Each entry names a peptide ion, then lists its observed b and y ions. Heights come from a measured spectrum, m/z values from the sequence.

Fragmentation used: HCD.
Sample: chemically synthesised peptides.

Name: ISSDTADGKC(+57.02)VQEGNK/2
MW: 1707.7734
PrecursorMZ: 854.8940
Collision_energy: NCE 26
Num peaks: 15
318.177 60 y3
403.182 17 b4
447.220 22 y4
575.278 48 y5
653.806 53 y12^2
690.294 52 b7
754.836 85 y14^2
781.841 15 b15^2
798.352 100 y15^2
834.377 19 y7
1019.494 95 y9
1134.510 69 b11
1134.521 69 y10
1205.558 18 y11
1262.568 18 b12

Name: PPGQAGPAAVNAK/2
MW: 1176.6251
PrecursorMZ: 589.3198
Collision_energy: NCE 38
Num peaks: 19
147.113 73 y1
195.113 8 b2
218.150 59 y2
287.171 9 y6^2
332.193 44 y3
380.193 28 b4
431.261 18 y4
451.230 19 b5
508.251 16 b6
540.793 22 y12^2
670.388 19 y7
676.341 36 b8
727.410 16 y8
747.378 100 b9
798.447 20 y9
846.447 49 b10
960.490 18 b11
983.527 14 y11
1080.580 16 y12

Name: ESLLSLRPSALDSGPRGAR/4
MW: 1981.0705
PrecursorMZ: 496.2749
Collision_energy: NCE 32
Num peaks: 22
175.119 1 y1
217.082 4 b2
303.178 1 y3
307.180 1 y6^2
330.166 1 b3
350.696 43 y7^2
395.211 1 y12^3
408.210 1 y8^2
443.250 1 b4
447.244 4 y13^3
464.752 1 y9^2
484.939 19 y14^3
492.280 1 b9^2
500.270 1 y10^2
513.950 100 y15^3
543.786 2 y11^2
551.645 50 y16^3
589.339 30 y17^3
592.313 11 y12^2
618.350 8 y18^3
762.407 1 b15^2
840.457 4 b16^2

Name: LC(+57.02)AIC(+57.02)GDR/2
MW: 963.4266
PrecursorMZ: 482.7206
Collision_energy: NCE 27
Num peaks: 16
175.119 5 y1
254.103 1 y4^2
274.122 30 b2
290.146 1 y2
310.645 1 y5^2
345.159 20 b3
346.163 3 y6^2
347.167 7 y3
426.179 21 y7^2
458.243 2 b4
507.198 30 y4
618.274 1 b5
620.282 30 y5
675.295 1 b6
691.319 100 y6
851.350 22 y7

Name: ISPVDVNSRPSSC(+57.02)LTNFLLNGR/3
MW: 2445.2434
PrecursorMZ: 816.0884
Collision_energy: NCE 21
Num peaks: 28
175.119 5 y1
201.123 60 b2
346.183 11 y3
397.245 12 b4
459.267 13 y4
512.271 6 b5
572.352 15 y5
611.340 7 b6
700.335 7 b13^2
719.420 5 y6
739.875 20 y13^2
756.877 11 b14^2
807.401 47 b15^2
812.415 9 b8
817.925 7 y14^2
833.463 11 y7
861.441 9 y15^2
918.463 38 y16^2
934.510 16 y8
937.957 6 b17^2
967.997 25 y17^2
968.516 31 b9
994.499 8 b18^2
1025.510 85 y18^2
1051.041 9 b19^2
1075.045 25 y19^2
1123.571 100 y20^2
1167.087 18 y21^2

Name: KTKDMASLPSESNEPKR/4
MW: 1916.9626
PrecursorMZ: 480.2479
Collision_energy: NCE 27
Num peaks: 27
175.119 3 y1
200.637 1 y3^2
302.660 1 b5^2
303.214 1 y2
338.178 2 b6^2
348.509 40 y9^3
365.696 1 y6^2
381.694 2 b7^2
386.203 2 y10^3
400.267 3 y3
430.217 4 y7^2
438.236 6 b8^2
473.272 1 b4
473.733 10 y8^2
486.763 1 b9^2
522.259 100 y9^2
529.309 1 y4
578.801 3 y10^2
597.297 2 y16^3
604.312 1 b5
622.318 3 y11^2
675.349 3 b6
730.384 3 y6
762.381 6 b7
859.427 2 y7
875.466 7 b8
946.459 4 y8

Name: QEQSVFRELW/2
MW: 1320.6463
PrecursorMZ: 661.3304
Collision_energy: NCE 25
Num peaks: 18
205.097 100 y1
258.108 34 b2
318.181 17 y2
386.167 11 b3
473.199 6 b4
502.743 25 b8^2
532.780 9 y8^2
559.285 27 b9^2
572.267 6 b5
603.325 30 y4
750.393 95 y5
849.462 29 y6
875.437 5 b7
936.494 63 y7
1004.480 15 b8
1064.552 68 y8
1117.564 45 b9
1193.595 7 y9

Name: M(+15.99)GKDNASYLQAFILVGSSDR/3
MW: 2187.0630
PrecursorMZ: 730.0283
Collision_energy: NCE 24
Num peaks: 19
175.119 8 y1
377.178 10 y3
464.210 28 y4
498.726 11 b9^2
521.231 100 y5
562.756 34 b10^2
598.274 70 b11^2
620.300 92 y6
633.266 8 b6
671.808 52 b12^2
728.350 33 b13^2
733.384 64 y7
784.893 18 b14^2
846.468 38 y8
883.361 13 b8
993.536 32 y9
996.445 14 b9
1064.573 28 y10
1192.632 15 y11

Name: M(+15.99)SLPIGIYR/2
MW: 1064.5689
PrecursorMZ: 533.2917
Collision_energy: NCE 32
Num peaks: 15
175.119 3 y1
235.075 30 b2
311.190 1 y5^2
338.182 4 y2
348.159 22 b3
359.716 13 y6^2
416.258 1 y7^2
445.212 1 b4
451.266 1 y3
508.288 12 y4
615.317 1 b6
621.372 6 y5
718.425 100 y6
831.509 9 y7
918.541 5 y8

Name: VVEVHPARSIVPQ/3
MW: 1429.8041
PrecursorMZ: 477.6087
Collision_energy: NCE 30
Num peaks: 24
147.076 16 y1
199.144 15 b2
244.129 100 y2
328.187 8 b3
343.198 3 y3
427.255 2 b4
434.256 1 y8^2
444.756 2 b8^2
488.272 13 b9^2
502.785 13 y9^2
544.814 27 b10^2
552.320 3 y10^2
564.314 4 b5
594.348 24 b11^2
616.841 13 y11^2
642.875 1 b12^2
666.375 15 y12^2
770.452 1 y7
867.505 35 y8
975.537 1 b9
1004.564 2 y9
1088.621 17 b10
1103.632 1 y10
1187.690 1 b11

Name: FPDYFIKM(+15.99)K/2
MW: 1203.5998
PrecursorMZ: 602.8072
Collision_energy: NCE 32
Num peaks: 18
147.113 8 y1
245.128 12 b2
294.148 18 y2
341.701 1 y5^2
360.155 14 b3
422.243 16 y3
423.233 8 y6^2
480.747 7 y7^2
523.219 13 b4
529.273 100 y8^2
535.327 11 y4
670.287 3 b5
682.396 14 y5
783.371 4 b6
845.459 16 y6
911.466 5 b7
960.486 24 y7
1057.539 8 y8